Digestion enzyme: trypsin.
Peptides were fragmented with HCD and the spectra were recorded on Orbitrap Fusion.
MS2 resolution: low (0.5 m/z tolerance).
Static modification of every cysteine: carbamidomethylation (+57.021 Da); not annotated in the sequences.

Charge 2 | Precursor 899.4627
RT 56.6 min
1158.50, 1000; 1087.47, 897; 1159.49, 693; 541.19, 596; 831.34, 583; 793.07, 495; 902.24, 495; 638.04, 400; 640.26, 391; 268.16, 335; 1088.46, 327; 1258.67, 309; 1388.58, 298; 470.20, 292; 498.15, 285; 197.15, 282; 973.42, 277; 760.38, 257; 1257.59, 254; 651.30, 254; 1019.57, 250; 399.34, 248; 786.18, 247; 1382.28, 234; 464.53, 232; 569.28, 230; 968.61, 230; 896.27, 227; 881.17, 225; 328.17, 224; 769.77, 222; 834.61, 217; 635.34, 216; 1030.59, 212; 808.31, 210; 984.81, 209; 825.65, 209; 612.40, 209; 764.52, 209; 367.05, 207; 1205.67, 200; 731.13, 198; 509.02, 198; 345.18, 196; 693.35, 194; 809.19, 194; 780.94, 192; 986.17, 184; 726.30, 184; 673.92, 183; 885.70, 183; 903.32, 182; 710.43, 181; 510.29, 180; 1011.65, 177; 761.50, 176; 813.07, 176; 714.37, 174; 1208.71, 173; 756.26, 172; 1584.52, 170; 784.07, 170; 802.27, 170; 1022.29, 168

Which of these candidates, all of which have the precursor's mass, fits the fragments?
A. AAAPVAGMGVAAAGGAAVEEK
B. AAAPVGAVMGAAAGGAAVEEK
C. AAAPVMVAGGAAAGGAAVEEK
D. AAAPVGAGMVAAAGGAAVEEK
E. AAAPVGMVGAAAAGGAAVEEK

C
Matched b and y ion counts: 10 for A, 10 for B, 15 for C, 10 for D and 9 for E.

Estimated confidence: 0.99
Peak identities: 541.19 -> b6, 640.26 -> b7, 693.35 -> b8-18, 760.38 -> y8, 793.07 -> y18^2+, 831.34 -> y9, 896.27 -> b11, 902.24 -> y10, 903.32 -> y10 isotope, 973.42 -> y11, 1030.59 -> y12, 1087.47 -> y13, 1088.46 -> y13 isotope, 1158.50 -> y14, 1159.49 -> y14 isotope, 1257.59 -> y15, 1388.58 -> y16